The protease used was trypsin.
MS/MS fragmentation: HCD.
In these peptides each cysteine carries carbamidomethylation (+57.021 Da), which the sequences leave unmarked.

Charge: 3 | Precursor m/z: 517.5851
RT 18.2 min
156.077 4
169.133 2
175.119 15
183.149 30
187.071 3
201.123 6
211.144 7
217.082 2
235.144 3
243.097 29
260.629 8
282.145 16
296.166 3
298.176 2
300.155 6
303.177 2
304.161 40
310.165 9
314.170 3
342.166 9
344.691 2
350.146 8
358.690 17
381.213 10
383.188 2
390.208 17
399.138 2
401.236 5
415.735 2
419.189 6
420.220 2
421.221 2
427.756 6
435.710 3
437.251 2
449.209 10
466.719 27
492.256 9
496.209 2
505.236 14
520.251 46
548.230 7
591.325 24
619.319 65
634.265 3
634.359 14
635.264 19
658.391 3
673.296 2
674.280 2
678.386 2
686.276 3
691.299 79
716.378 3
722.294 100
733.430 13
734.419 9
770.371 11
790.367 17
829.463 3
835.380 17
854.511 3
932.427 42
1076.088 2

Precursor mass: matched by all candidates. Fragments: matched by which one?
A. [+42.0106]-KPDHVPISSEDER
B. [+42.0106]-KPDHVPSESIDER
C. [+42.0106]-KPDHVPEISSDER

Choice A ([+42.0106]-KPDHVPISSEDER). How many b and y ions does each candidate match? 17 for A, 13 for B and 13 for C.

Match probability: 0.99
Peak labels: 722.294 y6, 619.319 b5, 520.251 b4, 932.427 y8, 304.161 y2, 183.149 internal-PI-CO, 466.719 y8^2, 591.325 a5, 635.264 y5, 358.690 b6^2, 835.380 y7, 175.119 y1, 492.256 a4, 310.165 b5^2, 350.146 internal-PDH, 260.629 b4^2, 211.144 internal-PI, 548.230 y4, 201.123 internal-IS, 419.189 y3, 716.378 b6, 829.463 b7, 217.082 internal-SE, 298.176 internal-PIS, 383.188 b3